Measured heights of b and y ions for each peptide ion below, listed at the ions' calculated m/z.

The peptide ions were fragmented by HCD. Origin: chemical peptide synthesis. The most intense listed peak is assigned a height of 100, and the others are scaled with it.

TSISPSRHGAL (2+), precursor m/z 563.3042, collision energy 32
132.10 -> 5.0 = y1, 189.09 -> 24.0 = b2, 302.17 -> 5.0 = b3, 369.21 -> 28.0 = y7 2+
389.20 -> 8.0 = b4, 397.22 -> 4.0 = y4, 412.72 -> 27.0 = y8 2+, 462.24 -> 9.0 = b9 2+
469.26 -> 12.0 = y9 2+, 497.76 -> 8.0 = b10 2+, 512.78 -> 14.0 = y10 2+, 553.32 -> 3.0 = y5
640.35 -> 5.0 = y6, 729.39 -> 3.0 = b7, 737.41 -> 86.0 = y7, 824.44 -> 100.0 = y8
866.45 -> 4.0 = b8, 937.52 -> 27.0 = y9, 1024.55 -> 3.0 = y10

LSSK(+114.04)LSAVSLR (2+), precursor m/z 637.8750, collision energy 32
175.12 -> 8.0 = y1, 201.12 -> 7.0 = b2, 288.20 -> 3.0 = y2, 375.24 -> 19.0 = y3
474.30 -> 13.0 = y4, 494.30 -> 11.0 = y8 2+, 530.29 -> 10.0 = b4, 537.82 -> 16.0 = y9 2+
545.34 -> 21.0 = y5, 581.33 -> 13.0 = y10 2+, 632.37 -> 100.0 = y6, 643.38 -> 6.0 = b5
730.41 -> 2.0 = b6, 745.46 -> 93.0 = y7, 801.45 -> 1.0 = b7, 900.51 -> 2.0 = b8
987.59 -> 12.0 = y8, 1074.63 -> 16.0 = y9, 1161.66 -> 8.0 = y10

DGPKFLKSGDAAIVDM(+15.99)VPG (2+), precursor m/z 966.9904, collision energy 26
173.09 -> 33.0 = y2, 272.16 -> 8.0 = y3, 398.20 -> 5.0 = b4, 545.27 -> 6.0 = b5
594.31 -> 11.0 = b12 2+, 633.29 -> 3.0 = y6, 650.85 -> 11.0 = b13 2+, 658.36 -> 22.0 = b6
700.38 -> 19.0 = b14 2+, 757.90 -> 46.0 = b15 2+, 786.45 -> 5.0 = b7, 817.41 -> 7.0 = y8
831.41 -> 73.0 = b16 2+, 880.95 -> 100.0 = b17 2+, 909.48 -> 11.0 = y18 2+, 929.47 -> 4.0 = b18 2+
1045.53 -> 7.0 = b10, 1116.57 -> 8.0 = b11, 1187.61 -> 13.0 = b12, 1300.69 -> 20.0 = b13
1399.76 -> 19.0 = b14, 1514.78 -> 7.0 = b15, 1760.89 -> 6.0 = b17

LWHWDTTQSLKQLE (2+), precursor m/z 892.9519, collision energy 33
148.06 -> 27.0 = y1, 261.14 -> 6.0 = y2, 300.17 -> 6.0 = b2, 389.20 -> 10.0 = y3
437.23 -> 100.0 = b3, 517.30 -> 27.0 = y4, 534.75 -> 4.0 = b8 2+, 623.31 -> 10.0 = b4
630.38 -> 6.0 = y5, 717.41 -> 5.0 = y6, 738.34 -> 13.0 = b5, 743.37 -> 24.0 = y12 2+
762.88 -> 23.0 = b12 2+, 819.43 -> 10.0 = b13 2+, 839.38 -> 11.0 = b6, 946.52 -> 4.0 = y8
1047.57 -> 6.0 = y9, 1068.49 -> 14.0 = b8, 1155.52 -> 17.0 = b9, 1162.59 -> 11.0 = y10
1268.61 -> 12.0 = b10, 1348.67 -> 14.0 = y11, 1485.73 -> 5.0 = y12

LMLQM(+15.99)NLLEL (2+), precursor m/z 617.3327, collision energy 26
132.10 -> 38.2 = y1, 245.13 -> 13.2 = b2, 261.14 -> 22.4 = y2, 486.27 -> 14.5 = b4
747.35 -> 50.0 = b6, 860.44 -> 100.0 = b7, 973.52 -> 42.1 = b8, 989.53 -> 36.8 = y8
1102.56 -> 22.4 = b9

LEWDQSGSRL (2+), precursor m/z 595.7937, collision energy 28
243.13 -> 43.0 = b2, 288.20 -> 2.0 = y2, 324.18 -> 2.0 = y6 2+, 375.24 -> 3.0 = y3
429.21 -> 4.0 = b3, 432.26 -> 18.0 = y4, 474.73 -> 22.0 = y8 2+, 519.29 -> 38.0 = y5
530.25 -> 3.0 = b9 2+, 539.25 -> 2.0 = y9 2+, 544.24 -> 6.0 = b4, 647.35 -> 41.0 = y6
672.30 -> 2.0 = b5, 762.37 -> 58.0 = y7, 948.45 -> 100.0 = y8, 1059.49 -> 4.0 = b9
1077.50 -> 16.0 = y9

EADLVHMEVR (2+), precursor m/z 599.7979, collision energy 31
175.12 -> 11.0 = y1, 201.09 -> 4.0 = b2, 274.19 -> 29.0 = y2, 316.11 -> 30.0 = b3
336.17 -> 32.0 = y5 2+, 385.70 -> 10.0 = y6 2+, 403.23 -> 9.0 = y3, 429.20 -> 12.0 = b4
442.24 -> 10.0 = y7 2+, 499.76 -> 13.0 = y8 2+, 528.27 -> 3.0 = b5, 534.27 -> 33.0 = y4
535.28 -> 14.0 = y9 2+, 665.33 -> 5.0 = b6, 671.33 -> 100.0 = y5, 770.40 -> 42.0 = y6
796.37 -> 2.0 = b7, 883.48 -> 9.0 = y7, 925.41 -> 5.0 = b8, 998.51 -> 15.0 = y8
1024.48 -> 1.0 = b9, 1069.55 -> 2.0 = y9

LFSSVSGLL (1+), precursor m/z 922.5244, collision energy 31
261.16 -> 100.0 = b2, 348.19 -> 60.0 = b3, 435.22 -> 25.0 = b4, 534.29 -> 19.0 = b5
678.35 -> 32.0 = b7, 791.43 -> 22.0 = b8

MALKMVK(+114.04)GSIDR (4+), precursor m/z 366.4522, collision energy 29
175.12 -> 48.0 = y1, 202.12 -> 3.0 = y3 2+, 203.08 -> 14.0 = b2, 245.63 -> 2.0 = y4 2+
290.15 -> 72.0 = y2, 316.17 -> 2.0 = b3, 395.21 -> 7.0 = y6 2+, 403.23 -> 29.0 = y3
444.75 -> 8.0 = y7 2+, 490.26 -> 26.0 = y4, 510.27 -> 3.0 = y8 2+, 547.28 -> 100.0 = y5
574.32 -> 16.0 = y9 2+, 575.30 -> 6.0 = b5, 630.86 -> 3.0 = y10 2+, 674.37 -> 3.0 = b6
789.42 -> 8.0 = y6, 888.49 -> 6.0 = y7, 1019.53 -> 6.0 = y8